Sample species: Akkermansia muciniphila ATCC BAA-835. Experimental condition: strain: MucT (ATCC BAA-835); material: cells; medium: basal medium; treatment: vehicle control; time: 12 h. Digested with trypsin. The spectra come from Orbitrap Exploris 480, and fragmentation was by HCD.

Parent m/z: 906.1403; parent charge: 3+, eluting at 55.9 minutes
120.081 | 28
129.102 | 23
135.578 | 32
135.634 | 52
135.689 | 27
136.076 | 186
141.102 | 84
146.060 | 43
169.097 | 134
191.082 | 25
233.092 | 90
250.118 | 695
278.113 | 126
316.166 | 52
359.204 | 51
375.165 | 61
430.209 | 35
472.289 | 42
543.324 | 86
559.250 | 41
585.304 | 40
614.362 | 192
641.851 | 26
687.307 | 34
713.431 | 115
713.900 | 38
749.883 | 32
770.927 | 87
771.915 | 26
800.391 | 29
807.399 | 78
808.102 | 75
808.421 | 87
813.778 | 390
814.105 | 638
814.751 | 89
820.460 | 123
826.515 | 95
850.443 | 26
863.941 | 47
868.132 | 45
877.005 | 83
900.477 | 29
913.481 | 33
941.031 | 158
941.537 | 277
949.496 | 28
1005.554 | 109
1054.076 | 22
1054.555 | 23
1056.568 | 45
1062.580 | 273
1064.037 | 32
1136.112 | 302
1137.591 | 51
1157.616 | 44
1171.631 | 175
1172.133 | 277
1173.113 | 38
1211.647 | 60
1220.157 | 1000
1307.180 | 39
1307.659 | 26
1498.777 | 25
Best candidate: NYPAFNEQIVNRITDDLVAAISPR (confidence 0.99)
Mods: none
Precursor mass error: +0.4 ppm
Explained intensity: 70%
Bond coverage: 20 of 23
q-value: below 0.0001
Measured neutral mass: 2715.399 Da
What each peak is:
immonium F 120.081
immonium Y 136.076
int(PA-CO) 141.102
int(PA) 169.097
a2 250.118
b2 278.113
int(PAF) 316.166
y3 359.204
b3 375.165
int(PAFN) 430.209
y4 472.289
y5 543.324
int(PAFNE) 559.250
y6 614.362
int(PAFNEQ) 687.307
y7 713.431
y13^2+ 713.900
y14^2+ 770.927
y15^2+ 820.460
y8 826.515
y23^3+ 868.132
y16^2+ 877.005
y17^2+ 941.031
y9 941.537
y18^2+ 1005.554
y10 1056.568
y19^2+ 1062.580
y20^2+ 1136.112
y11 1157.616
y21^2+ 1171.631
y21^2+ iso1 1172.133
y22-NH3^2+ 1211.647
y22^2+ 1220.157